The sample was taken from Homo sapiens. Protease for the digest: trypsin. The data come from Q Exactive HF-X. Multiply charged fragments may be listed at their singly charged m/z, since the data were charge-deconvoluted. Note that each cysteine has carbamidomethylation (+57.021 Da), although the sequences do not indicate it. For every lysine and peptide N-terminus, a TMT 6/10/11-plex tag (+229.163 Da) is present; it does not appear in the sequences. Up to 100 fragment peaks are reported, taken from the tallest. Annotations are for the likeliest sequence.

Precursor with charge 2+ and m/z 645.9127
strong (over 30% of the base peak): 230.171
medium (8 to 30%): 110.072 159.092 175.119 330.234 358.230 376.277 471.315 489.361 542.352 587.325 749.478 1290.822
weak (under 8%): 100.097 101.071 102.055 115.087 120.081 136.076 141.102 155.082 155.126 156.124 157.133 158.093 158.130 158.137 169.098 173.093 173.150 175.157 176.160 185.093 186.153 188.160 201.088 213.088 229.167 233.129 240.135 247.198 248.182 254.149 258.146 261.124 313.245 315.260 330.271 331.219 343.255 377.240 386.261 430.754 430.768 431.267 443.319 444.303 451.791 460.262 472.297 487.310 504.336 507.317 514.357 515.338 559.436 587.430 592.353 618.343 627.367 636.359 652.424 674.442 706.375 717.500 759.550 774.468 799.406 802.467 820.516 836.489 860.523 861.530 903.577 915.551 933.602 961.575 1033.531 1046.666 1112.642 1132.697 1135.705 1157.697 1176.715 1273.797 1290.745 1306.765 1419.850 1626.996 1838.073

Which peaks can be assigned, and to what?
376.277 = y1, 489.361 = y2, 652.424 = y3, 749.478 = y4, 820.516 = y5, 933.602 = y6, 358.230 = b1, 471.315 = b2, 542.352 = b3, 802.467 = b5, 915.551 = b6, 330.234 = a1, 443.319 = a2, 514.357 = a3, 1290.822 = prec, 101.071 = imm(Q), 136.076 = imm(Y), 230.171 = tag ion

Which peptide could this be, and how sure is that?
  QLAPYLK	0.99

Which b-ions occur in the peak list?
b1, b2, b3, b5 and b6.

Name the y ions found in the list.
y1, y2, y3, y4, y5 and y6.

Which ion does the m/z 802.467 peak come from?
The signal at m/z 802.467 is annotated b5: the first 5 residues (QLAPY), charge 1+.

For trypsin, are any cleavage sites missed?
None were missed.